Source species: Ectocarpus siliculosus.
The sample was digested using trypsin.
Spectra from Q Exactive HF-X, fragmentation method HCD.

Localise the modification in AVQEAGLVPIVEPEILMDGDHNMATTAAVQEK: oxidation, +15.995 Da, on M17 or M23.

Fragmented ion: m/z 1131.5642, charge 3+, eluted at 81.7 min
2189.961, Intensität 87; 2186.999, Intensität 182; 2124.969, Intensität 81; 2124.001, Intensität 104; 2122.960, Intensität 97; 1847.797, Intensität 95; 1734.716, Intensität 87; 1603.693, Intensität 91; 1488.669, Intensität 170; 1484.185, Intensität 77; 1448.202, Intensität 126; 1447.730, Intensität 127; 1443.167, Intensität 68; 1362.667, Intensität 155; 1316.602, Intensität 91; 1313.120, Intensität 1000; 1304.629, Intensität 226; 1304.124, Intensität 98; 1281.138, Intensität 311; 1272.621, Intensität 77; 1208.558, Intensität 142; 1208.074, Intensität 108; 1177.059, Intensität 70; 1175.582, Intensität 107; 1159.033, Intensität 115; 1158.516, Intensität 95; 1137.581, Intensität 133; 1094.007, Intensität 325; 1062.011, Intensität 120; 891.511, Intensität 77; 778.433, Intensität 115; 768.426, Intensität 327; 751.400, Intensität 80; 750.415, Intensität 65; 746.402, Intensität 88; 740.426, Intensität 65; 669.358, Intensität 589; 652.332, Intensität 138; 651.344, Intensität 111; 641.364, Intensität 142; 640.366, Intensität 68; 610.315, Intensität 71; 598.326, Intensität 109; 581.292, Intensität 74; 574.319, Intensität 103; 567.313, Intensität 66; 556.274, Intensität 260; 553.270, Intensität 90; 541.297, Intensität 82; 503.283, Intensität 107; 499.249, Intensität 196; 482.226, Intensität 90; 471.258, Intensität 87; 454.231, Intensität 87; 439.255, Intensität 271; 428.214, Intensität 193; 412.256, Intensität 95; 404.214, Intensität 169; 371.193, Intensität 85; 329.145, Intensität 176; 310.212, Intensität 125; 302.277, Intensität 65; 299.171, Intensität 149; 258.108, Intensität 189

The modification is located at M23, i.e. AVQEAGLVPIVEPEILMDGDHNM[+15.9949]ATTAAVQEK. Checked against y12 at 1316.602, y14 at 1488.669 and y15 at 1603.693: M23 fits, no fit for M17.

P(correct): 0.99
Fragment annotation:
404.214 y3
503.283 y4
574.319 y5
746.402 y7
1316.602 y12
1488.669 y14
1603.693 y15
1734.716 y16
1847.797 y17
2186.999 y20
1094.007 y20^2
1158.516 y21^2
1208.074 y22^2
1313.120 y24^2
1362.667 y25^2
1447.730 y27^2
299.171 b3
428.214 b4
499.249 b5
556.274 b6
669.358 b7
768.426 b8
581.292 y11-18^2
1062.011 y20-64^2
1281.138 y24-64^2
1304.124 y24-18^2
1304.629 y24-17^2
482.226 b5-17
651.344 b7-18
652.332 b7-17
750.415 b8-18
751.400 b8-17
471.258 a5
641.364 a7
740.426 a8
258.108 internal QE
310.212 internal LVP
329.145 internal QEA
371.193 internal EAGL
439.255 internal PIVE